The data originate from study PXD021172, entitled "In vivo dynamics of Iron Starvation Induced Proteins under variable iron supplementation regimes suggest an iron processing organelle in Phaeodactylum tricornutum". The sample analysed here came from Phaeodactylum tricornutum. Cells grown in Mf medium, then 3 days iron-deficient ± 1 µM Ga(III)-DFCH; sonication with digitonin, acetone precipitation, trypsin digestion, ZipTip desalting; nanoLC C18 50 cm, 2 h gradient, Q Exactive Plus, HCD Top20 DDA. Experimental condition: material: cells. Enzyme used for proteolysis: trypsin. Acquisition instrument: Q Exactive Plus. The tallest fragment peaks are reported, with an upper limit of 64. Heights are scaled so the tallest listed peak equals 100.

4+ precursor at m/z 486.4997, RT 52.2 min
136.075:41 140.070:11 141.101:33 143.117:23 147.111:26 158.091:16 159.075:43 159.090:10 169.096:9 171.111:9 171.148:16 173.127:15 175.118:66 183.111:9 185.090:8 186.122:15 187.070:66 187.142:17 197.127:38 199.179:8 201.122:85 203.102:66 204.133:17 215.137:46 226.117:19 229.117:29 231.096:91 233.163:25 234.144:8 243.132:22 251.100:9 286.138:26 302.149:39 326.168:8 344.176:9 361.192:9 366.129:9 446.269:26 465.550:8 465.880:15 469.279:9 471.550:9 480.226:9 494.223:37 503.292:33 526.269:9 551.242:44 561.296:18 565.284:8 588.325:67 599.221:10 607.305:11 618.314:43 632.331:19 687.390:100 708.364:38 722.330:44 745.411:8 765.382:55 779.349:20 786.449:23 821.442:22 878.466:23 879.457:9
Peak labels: 147.111 y1, 446.269 y4, 561.296 y5, 708.364 y6, 821.442 y7, 526.269 y9++, 186.122 b1, 551.242 b4, 779.349 b6, 618.314 b10++, 136.075 immonium Y
Best hit: [+57.0215]-KSYDLDITEIFDGNKK, possible, 40% or KSYDLDITEIFDGNK[+57.0215]K, unlikely, 10% or KSYDLDITEIFD[+57.0215]GNKK, unlikely, 10%
Precursor neutral mass: 1941.970 Da